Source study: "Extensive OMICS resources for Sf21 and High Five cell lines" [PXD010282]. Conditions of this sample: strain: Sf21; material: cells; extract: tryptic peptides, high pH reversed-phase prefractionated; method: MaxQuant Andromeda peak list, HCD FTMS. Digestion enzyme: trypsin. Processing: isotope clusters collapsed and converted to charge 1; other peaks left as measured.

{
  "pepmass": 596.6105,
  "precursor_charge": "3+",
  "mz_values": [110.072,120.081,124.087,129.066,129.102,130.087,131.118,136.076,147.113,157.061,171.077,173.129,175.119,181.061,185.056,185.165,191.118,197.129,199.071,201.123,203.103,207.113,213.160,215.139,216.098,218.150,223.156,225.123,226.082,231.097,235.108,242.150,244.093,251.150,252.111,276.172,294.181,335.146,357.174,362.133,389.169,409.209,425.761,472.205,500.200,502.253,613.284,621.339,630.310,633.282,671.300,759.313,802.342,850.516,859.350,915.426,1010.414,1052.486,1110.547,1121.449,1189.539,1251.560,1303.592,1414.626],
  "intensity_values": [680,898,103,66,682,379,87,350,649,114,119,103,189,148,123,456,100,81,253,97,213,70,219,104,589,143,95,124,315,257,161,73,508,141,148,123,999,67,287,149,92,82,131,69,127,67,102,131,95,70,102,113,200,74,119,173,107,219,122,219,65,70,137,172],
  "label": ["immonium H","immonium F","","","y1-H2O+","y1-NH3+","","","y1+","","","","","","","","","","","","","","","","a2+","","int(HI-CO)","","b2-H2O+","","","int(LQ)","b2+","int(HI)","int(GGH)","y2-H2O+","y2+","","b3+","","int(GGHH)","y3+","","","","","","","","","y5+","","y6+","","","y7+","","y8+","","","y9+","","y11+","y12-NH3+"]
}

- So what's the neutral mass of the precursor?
  M = (m/z − 1.00728) × 3 = 1786.810 Da.

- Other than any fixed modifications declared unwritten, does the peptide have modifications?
  No.

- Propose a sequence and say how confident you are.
  NELQGGHHIMDFDFK
Probability: 99%

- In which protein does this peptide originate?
  SFRICE_011777 (SFRICE_011777, A0A2H1VZ60, Spodoptera frugiperda), residues 96 to 110 (not unique: other genes encoding it, 1).

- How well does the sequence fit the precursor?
  The m/z calculates to 596.6105, so the error is 0.0 ppm.

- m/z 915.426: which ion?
  The peak at m/z 915.426 is y7+: the last 7 residues (IMDFDFK), charge 1+.